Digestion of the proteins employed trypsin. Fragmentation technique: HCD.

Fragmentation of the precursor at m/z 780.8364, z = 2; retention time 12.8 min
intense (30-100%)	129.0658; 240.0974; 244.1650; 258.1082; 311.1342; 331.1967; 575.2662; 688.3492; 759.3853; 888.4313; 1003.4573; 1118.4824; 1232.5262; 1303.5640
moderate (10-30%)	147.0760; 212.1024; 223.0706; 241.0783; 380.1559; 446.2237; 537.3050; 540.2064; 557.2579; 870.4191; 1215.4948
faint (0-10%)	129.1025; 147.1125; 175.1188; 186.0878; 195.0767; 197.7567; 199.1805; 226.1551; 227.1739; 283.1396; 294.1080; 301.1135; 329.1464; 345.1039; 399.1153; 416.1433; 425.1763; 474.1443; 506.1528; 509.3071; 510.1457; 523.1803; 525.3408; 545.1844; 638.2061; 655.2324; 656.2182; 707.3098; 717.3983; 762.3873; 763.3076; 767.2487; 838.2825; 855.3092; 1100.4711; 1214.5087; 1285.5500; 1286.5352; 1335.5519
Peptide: EQANDDEAIEDSPK (99%)
Modifications: none | Calculated monoisotopic mass: 1559.6587 Da | Bond coverage: 12 of 13 | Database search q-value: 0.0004 | Protein: PRKC apoptosis WT1 regulator protein (Pawr, A0A2B4RNB5) | Precursor neutral mass: 1559.658 Da | Peptide ends: one end was not made by the enzyme
Marked peaks:
y1-H2O: 129.1025
y1: 147.1125
int AN: 186.0878
y2-H2O: 226.1551
b2-H2O: 240.0974
b2-NH3: 241.0783
y2: 244.1650
b2: 258.1082
int AND: 301.1135
b3-H2O: 311.1342
b3: 329.1464
y3: 331.1967
int NDD: 345.1039
int ANDD: 416.1433
b4-H2O: 425.1763
y4: 446.2237
int NDDE: 474.1443
b5-H2O: 540.2064
y5-H2O: 557.2579
y5: 575.2662
b6-H2O: 655.2324
b6-NH3: 656.2182
y6: 688.3492
y13-H2O++: 707.3098
y7: 759.3853
b8-H2O: 855.3092
y8-H2O: 870.4191
y8: 888.4313
y9: 1003.4573
y10-H2O: 1100.4711
y10: 1118.4824
y11-H2O: 1214.5087
y11-NH3: 1215.4948
y11: 1232.5262
y12-H2O: 1285.5500
y12-NH3: 1286.5352
y12: 1303.5640